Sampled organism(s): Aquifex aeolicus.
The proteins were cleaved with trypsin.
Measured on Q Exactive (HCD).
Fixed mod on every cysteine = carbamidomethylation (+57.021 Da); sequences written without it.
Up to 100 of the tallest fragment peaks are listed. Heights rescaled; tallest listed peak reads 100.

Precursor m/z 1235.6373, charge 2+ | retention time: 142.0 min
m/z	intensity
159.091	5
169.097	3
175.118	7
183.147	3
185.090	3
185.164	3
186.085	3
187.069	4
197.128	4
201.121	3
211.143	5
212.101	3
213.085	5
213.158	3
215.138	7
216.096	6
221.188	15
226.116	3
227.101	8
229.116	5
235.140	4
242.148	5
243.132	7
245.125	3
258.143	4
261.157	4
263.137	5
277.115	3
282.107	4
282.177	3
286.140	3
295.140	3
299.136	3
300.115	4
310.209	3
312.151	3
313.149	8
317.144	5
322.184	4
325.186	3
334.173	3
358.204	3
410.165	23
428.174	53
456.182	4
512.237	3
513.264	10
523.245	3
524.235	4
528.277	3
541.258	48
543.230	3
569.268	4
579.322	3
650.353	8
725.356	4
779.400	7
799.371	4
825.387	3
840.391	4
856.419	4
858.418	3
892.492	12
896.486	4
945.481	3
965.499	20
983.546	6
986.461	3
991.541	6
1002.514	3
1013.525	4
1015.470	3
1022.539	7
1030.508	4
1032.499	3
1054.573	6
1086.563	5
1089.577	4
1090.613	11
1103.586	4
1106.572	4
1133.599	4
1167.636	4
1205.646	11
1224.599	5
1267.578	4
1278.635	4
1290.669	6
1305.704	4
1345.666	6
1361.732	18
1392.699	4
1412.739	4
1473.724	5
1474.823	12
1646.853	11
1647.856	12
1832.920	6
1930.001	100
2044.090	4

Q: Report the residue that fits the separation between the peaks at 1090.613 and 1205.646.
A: The separation is 115.033, consistent with aspartate (D) at residue mass 115.027.

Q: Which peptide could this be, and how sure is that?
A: DPSQIPWGDLGVDVVIEATGVFR
How sure: almost certain, 99%

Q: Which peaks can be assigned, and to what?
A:
- y18, 1930.00
- b4, 428.17
- b5, 541.26
- b4-H2O, 410.17
- y18 2+, 965.50
- y13, 1361.73
- y16 isotope, 1647.86
- y14, 1474.82
- y8, 892.49
- y11, 1205.65
- y16, 1646.85
- y10, 1090.61
- a5, 513.26
- y6, 650.35
- int. PSQ, 313.15
- y1, 175.12
- y7, 779.40
- int. IE, 243.13
- int. IE-CO, 215.14
- int. SQ, 216.10
- y9, 991.54
- y17, 1832.92
- immonium W, 159.09
- b2, 213.09
- int. IP, 211.14
- int. DL, 229.12
- int. QI, 242.15
- b3-H2O, 282.11
- int. PWGD, 456.18
- b3, 300.12
- y19-NH3 2+, 1013.53
- int. PWGDL, 569.27
- b5-NH3, 524.24
- y2, 322.18
- int. TGV, 258.14
- int. IP-CO, 183.15
- int. PSQ-H2O, 295.14
- int. DL-CO, 201.12
- y5, 579.32
- int. VI, 213.16
- b5-H2O, 523.25
- int. VI-CO, 185.16
- a2, 185.09
- int. GDL, 286.14

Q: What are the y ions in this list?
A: y1, y2, y5, y6, y7, y8, y9, y10, y11, y13, y14, y16, y17 and y18.

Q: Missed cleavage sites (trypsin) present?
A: No missed sites.

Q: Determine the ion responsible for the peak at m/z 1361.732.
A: The ion at m/z 1361.732 is y13, corresponding to the last 13 residues (GVDVVIEATGVFR), charge 1+.

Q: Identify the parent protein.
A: Glyceraldehyde-3-phosphate dehydrogenase (gap, O67161), residues 79 to 101.